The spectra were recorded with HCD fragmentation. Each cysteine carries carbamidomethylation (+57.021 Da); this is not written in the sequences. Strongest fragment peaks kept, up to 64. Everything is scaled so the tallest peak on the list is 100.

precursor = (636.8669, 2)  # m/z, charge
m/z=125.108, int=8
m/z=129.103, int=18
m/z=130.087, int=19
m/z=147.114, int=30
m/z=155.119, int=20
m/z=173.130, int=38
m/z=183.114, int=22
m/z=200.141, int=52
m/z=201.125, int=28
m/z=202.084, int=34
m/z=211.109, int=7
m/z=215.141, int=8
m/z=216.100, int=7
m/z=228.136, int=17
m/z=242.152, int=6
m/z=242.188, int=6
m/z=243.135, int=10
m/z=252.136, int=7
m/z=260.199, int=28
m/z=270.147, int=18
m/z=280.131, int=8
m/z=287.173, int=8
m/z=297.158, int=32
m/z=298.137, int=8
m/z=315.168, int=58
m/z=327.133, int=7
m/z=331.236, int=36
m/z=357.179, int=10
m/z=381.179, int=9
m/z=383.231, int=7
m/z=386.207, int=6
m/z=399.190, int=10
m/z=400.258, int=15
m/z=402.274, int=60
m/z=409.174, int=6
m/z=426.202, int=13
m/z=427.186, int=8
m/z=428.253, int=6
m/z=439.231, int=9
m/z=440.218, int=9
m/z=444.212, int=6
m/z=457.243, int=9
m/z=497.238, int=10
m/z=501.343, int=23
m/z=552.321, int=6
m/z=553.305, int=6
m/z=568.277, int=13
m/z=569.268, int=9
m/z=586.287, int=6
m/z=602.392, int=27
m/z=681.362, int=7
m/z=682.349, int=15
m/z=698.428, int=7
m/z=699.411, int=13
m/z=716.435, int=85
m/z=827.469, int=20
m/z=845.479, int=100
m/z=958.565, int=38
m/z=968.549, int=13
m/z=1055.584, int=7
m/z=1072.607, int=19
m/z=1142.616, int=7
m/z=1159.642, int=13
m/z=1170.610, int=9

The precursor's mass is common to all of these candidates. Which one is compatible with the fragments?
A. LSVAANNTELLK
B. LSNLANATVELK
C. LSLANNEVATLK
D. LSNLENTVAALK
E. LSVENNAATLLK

D = LSNLENTVAALK. Looking at matched b and y ions, we get 5 for A, 9 for B, 5 for C, 14 for D and 5 for E.

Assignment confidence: near certain
Explained peaks: 129.103 [y1-18] | 130.087 [y1-17] | 147.114 [y1] | 173.130 [a2] | 183.114 [b2-18] | 200.141 [internal NL-28] | 201.125 [b2] | 202.084 [internal SN] | 215.141 [internal LE-28] | 216.100 [internal NT] | 228.136 [internal NL] | 242.152 [internal VAA] | 242.188 [y2-18] | 243.135 [internal LE] | 260.199 [y2] | 287.173 [a3] | 297.158 [b3-18] | 315.168 [b3] | 331.236 [y3] | 357.179 [internal NLE] | 386.207 [internal NTVA] | 400.258 [a4] | 402.274 [y4] | 428.253 [b4] | 444.212 [internal SNLE] | 501.343 [y5] | 602.392 [y6] | 698.428 [y7-18] | 699.411 [y7-17] | 716.435 [y7] | 827.469 [y8-18] | 845.479 [y8] | 958.565 [y9] | 1055.584 [y10-17] | 1072.607 [y10] | 1142.616 [y11-17] | 1159.642 [y11]